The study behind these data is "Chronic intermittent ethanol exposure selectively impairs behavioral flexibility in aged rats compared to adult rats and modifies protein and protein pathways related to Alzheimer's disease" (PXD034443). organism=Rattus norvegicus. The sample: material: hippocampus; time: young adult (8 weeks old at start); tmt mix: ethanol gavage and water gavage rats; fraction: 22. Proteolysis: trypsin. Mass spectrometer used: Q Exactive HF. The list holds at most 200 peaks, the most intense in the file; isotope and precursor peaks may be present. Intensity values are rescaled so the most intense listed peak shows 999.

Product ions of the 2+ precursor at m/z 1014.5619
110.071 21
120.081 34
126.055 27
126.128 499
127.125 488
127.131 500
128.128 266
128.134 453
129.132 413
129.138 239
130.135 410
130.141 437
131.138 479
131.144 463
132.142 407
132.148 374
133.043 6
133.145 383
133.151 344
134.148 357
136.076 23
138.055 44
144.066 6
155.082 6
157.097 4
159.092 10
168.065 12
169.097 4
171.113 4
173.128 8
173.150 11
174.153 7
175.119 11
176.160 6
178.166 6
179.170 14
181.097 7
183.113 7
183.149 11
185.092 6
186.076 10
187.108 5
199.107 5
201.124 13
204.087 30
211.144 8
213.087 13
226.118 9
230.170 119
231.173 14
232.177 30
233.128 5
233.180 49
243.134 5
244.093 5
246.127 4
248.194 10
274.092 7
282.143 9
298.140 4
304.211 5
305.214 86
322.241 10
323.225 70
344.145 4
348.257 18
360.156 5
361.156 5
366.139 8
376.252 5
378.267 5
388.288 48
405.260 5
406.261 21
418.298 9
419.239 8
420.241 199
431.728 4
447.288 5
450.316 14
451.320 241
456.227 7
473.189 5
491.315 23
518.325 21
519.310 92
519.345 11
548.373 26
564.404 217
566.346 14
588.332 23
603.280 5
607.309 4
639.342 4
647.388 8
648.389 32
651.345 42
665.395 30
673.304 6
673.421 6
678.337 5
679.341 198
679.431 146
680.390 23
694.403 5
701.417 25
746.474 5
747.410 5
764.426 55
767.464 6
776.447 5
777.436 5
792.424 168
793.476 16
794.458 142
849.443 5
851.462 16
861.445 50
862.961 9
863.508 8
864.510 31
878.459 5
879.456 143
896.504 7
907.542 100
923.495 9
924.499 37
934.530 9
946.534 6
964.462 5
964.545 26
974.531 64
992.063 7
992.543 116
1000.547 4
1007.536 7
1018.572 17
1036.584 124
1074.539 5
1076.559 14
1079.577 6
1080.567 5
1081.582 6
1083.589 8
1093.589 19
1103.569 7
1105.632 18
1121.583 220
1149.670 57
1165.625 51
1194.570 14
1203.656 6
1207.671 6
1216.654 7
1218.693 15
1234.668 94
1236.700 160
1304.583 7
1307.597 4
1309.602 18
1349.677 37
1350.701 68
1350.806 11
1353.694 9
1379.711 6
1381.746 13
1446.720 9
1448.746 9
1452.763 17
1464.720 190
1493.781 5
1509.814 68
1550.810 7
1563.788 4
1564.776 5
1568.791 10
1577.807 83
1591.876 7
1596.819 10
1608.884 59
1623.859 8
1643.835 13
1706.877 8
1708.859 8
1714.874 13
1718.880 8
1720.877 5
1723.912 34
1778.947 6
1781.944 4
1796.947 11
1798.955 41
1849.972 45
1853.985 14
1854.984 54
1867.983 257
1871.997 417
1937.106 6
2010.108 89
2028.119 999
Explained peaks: 126.128 reporter ion, 127.125 reporter ion, 127.131 reporter ion, 128.128 reporter ion, 128.134 reporter ion, 129.132 reporter ion, 129.138 reporter ion, 130.135 reporter ion, 130.141 reporter ion, 131.138 reporter ion, 131.144 reporter ion, 132.142 reporter ion, 132.148 reporter ion, 133.043 Imm-C(cam), 133.145 reporter ion, 133.151 reporter ion, 134.148 reporter ion, 173.128 int(IS-CO), 183.113 int(IS-H2O), 201.124 int(IS), 243.134 int(LE), 305.214 cleaved tag, 344.145 int(IDD), 361.156 int(C[Carbamidomethyl]IS), 420.241 b1, 451.320 y1, 473.189 int(EIDD), 491.315 a2, 519.310 b2, 564.404 y2, 651.345 a3, 679.341 b3, 679.431 y3, 764.426 a4, 776.447 y4-H2O, 777.436 y4-NH3, 792.424 b4, 794.458 y4, 851.462 a5, 861.445 b5-H2O, 879.456 b5, 907.542 y5, 964.545 a6, 974.531 b6-H2O, 992.543 b6, 1018.572 y6-H2O, 1036.584 y6, 1093.589 a7, 1103.569 b7-H2O, 1121.583 b7, 1149.670 y7, 1216.654 b8-H2O, 1218.693 y8-H2O, 1234.668 b8, 1236.700 y8, 1446.720 b10-H2O, 1464.720 b10, 1509.814 y10, 1577.807 b11, 1608.884 y11, 2028.119 prec
ID: [TMTpro]-DVC[Carbamidomethyl]ISLEIDDLK[TMTpro]
How sure: 0.99
Elemental formula: C76[13C]14H152N16[15N]4O29S
Monoisotopic mass: 2027.1106 Da
Precursor mass error: -0.7 ppm
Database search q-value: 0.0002
Residues whose order the peaks leave open: none